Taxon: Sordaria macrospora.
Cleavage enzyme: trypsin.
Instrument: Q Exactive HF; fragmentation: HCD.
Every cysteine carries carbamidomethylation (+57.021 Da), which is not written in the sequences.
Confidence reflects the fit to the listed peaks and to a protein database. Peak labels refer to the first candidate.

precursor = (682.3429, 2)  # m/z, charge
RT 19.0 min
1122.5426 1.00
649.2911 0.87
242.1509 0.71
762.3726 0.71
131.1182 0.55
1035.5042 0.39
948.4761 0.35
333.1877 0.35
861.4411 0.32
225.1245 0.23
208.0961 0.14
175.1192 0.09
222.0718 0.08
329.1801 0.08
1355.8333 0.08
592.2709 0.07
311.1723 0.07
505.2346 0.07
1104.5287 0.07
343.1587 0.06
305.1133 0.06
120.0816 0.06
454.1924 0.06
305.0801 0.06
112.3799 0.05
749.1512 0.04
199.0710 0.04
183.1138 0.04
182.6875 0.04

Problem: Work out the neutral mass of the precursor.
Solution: 1362.671 Da, calculated as (m/z − 1.00728) × 2.

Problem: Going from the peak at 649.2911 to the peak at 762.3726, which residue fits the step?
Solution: Difference 113.0815, in line with leucine or isoleucine (L/I) (residue mass 113.0841).

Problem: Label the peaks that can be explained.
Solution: y1 175.1192; b2-NH3 225.1245; b2 242.1509; b3-H2O 311.1723; b3 329.1801; y3 333.1877; y5 505.2346; y6 592.2709; y7 649.2911; y8 762.3726; y9 861.4411; y10 948.4761; y11 1035.5042; y12-H2O 1104.5287; y12 1122.5426

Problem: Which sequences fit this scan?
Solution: LQSSSVLGSGDASR (confidence 99%)

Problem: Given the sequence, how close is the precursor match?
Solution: The error is -2.0 ppm relative to the theoretical m/z of 682.3442.

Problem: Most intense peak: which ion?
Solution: m/z 1122.5426 corresponds to y12, i.e. the last 12 residues (SSSVLGSGDASR), charge 1+.

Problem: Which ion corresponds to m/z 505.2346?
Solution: m/z 505.2346 is assigned as y5, that is, the last 5 residues (GDASR), charge 1+.

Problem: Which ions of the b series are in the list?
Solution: b2 and b3.